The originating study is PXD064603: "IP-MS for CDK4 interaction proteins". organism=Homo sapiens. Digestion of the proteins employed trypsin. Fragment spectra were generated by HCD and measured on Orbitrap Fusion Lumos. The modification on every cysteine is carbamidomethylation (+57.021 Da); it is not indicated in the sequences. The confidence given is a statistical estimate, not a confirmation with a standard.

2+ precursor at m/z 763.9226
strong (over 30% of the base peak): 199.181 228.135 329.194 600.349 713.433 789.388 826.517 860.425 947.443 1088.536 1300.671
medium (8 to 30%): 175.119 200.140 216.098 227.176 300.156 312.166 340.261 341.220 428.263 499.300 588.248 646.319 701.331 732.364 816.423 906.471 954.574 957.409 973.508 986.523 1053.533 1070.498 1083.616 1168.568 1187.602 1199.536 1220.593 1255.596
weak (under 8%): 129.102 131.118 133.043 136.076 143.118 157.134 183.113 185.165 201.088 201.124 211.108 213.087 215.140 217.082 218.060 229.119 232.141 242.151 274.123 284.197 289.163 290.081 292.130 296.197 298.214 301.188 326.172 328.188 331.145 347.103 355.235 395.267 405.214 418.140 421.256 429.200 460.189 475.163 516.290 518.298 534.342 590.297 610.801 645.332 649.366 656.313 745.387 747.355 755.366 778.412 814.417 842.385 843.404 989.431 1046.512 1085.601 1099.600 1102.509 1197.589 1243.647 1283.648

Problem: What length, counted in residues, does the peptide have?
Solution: Its length is 14 residues.

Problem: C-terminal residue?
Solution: Arginine [R].

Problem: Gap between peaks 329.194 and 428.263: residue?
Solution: They sit 99.069 apart, and that matches valine (V) (residue mass 99.068).

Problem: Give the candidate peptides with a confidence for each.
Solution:
1. LLGCEQLLTAVPGR	almost certain

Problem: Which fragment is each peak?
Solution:
329.19  y3
1300.67  y12
600.35  y6
713.43  y7
199.18  a2
826.52  y8
954.57  y9
227.18  b2
1083.62  y10
499.30  y5
175.12  y1
428.26  y4
312.17  y3-NH3
701.33  b6
1243.65  y11
814.42  b7
355.24  int QLL
347.10  int GCE
284.20  b3
460.19  int LGCE
475.16  int GCEQ
232.14  y2
1283.65  y12-NH3
418.14  int CEQ
331.15  int LGC
133.04  Imm-C(cam)

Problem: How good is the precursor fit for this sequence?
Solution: Against the calculated m/z of 763.9216, the error is +1.3 ppm.

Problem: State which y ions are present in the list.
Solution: y1, y2, y3, y4, y5, y6, y7, y8, y9, y10, y11 and y12.

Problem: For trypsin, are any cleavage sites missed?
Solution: Missed sites: 0.

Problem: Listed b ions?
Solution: b2, b3, b6 and b7.